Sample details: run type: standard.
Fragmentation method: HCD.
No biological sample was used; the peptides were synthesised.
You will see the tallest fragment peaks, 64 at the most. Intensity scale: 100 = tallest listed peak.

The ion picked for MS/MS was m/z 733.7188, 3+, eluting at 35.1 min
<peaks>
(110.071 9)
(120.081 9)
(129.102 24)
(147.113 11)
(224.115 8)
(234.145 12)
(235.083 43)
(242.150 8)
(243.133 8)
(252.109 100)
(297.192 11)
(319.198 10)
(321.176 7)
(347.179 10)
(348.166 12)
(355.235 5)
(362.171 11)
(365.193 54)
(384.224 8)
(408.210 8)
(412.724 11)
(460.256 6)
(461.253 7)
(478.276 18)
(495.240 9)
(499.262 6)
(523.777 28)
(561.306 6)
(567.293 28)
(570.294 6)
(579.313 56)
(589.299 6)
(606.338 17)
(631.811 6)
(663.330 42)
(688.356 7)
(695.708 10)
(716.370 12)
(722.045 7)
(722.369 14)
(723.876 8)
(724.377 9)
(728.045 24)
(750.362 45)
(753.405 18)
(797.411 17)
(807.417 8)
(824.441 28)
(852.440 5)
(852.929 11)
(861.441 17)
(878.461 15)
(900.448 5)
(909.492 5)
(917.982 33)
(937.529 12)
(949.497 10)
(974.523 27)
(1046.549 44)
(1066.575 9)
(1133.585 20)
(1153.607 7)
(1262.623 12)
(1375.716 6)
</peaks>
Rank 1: NHLLQFALESPAKSPASSSSK
Assignment confidence: 0.99
Modified residues: none
Molecular formula: C96H155N27O32
Precursor error: +0.6 ppm
Explained intensity: 87%
Order not shown by the fragments: P15-A16
What each peak is:
- b2+, 252.109
- b3+, 365.193
- y8+, 750.362
- y11+, 1046.549
- b2-NH3+, 235.083
- y7+, 663.330
- y18++, 917.982
- y11++, 523.777
- b7+, 824.441
- y12++, 567.293
- y19++, 974.523
- y1-H2O+, 129.102
- parent-NH3+++, 728.045
- y12+, 1133.585
- b4+, 478.276
- b6+, 753.405
- y16++, 797.411
- y17++, 861.441
- b5+, 606.338
- y9+, 878.461
- b3-NH3+, 348.166
- y13+, 1262.623
- b8+, 937.529
- y2+, 234.145
- y17-NH3++, 852.929
- y1+, 147.113
- b7++, 412.724
- int PAK, 297.192
- y10+, 949.497
- y20+++, 695.708
- b3-H2O+, 347.179
- y15++ isotope, 724.377
- y5+, 495.240
- immonium F, 120.081
- immonium H, 110.071
- b9+, 1066.575
- y15++, 723.876
- b7-NH3+, 807.417
- int LQ, 242.150
- int SPAK, 384.224
- int LE, 243.133
- a2+, 224.115
- y4+, 408.210
- y14++, 688.356
- y3+, 321.176
- b4-NH3+, 461.253
- b10+, 1153.607
- y14+, 1375.716
- b8-H2O++, 460.256
- y13++, 631.811
- y17-H2O++, 852.440
- int LLQ, 355.235